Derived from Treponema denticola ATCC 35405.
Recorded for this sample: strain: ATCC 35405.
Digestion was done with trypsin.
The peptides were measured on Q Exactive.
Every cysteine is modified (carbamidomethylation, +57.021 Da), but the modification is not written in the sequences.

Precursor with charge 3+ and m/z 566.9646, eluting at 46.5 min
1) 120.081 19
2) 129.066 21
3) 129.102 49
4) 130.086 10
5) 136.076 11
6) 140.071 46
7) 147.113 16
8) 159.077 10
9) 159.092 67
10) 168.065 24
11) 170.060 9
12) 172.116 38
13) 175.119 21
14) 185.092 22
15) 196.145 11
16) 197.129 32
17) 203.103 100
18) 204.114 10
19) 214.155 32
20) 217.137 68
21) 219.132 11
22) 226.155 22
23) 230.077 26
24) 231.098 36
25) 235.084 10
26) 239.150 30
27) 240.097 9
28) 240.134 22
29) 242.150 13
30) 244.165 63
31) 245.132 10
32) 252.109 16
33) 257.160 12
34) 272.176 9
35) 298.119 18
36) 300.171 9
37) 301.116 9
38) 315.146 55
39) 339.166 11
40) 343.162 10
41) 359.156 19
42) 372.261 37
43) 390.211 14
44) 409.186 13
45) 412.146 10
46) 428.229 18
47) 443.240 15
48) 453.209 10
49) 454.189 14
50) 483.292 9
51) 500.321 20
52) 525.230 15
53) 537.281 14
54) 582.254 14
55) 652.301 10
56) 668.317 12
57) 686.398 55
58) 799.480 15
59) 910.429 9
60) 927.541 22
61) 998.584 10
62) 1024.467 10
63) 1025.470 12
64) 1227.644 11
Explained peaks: 147.11 (y1 +K) | 244.17 (y2 +P) | 372.26 (y3 +K) | 500.32 (y4 +Q) | 686.40 (y5 +W) | 799.48 (y6 +I) | 927.54 (y8 +GA) | 998.58 (y9 +A) | 1227.64 (y11 +ND) | 231.10 (b2 +TE) | 359.16 (b3 +Q) | 129.10 (y1-H2O) | 130.09 (y1-NH3) | 226.16 (y2-H2O) | 483.29 (y4-NH3) | 242.15 (y4-NH3 2+) | 203.10 (a2) | 301.12 (int(NDA)) | 343.16 (int(IND)) | 428.23 (int(IWQ)) | 443.24 (int(WQK)) | 159.09 (immonium W)
Top hit: TEQINDAGAIWQKPK
Estimated confidence: firm, 99%
Modified residues: none
Molecular formula: C75H119N21O24
Share of listed intensity explained: 45%
Species: Treponema denticola
Measured neutral mass: 1697.872 Da
Order taken from the database: T1-E2, N5-D6, G8-A9